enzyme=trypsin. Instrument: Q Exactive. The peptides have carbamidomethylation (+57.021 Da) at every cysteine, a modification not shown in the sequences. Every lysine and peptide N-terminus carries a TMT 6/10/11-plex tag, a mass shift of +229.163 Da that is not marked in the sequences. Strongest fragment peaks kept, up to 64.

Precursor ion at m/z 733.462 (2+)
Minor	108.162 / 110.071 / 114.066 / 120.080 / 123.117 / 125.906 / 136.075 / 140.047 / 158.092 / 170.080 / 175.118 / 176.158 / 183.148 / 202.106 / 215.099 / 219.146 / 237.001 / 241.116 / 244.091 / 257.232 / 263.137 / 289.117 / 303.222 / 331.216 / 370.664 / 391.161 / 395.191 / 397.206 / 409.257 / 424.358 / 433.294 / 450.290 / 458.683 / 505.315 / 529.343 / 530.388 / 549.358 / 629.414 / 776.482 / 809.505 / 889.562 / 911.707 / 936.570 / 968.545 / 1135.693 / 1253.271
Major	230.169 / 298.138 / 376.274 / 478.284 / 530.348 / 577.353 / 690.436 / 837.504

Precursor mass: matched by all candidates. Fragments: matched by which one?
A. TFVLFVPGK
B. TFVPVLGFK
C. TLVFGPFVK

A, which is TFVLFVPGK.

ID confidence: 99%
Explained peaks: 376.274: y1+; 433.294: y2+; 530.348: y3+; 629.414: y4+; 776.482: y5+; 889.562: y6+; 1135.693: y8+; 331.216: b1+; 478.284: b2+; 577.353: b3+; 690.436: b4+; 837.504: b5+; 936.570: b6+; 303.222: a1+; 450.290: a2+; 549.358: a3+; 809.505: a5+; 120.080: immonium F; 230.169: whole tag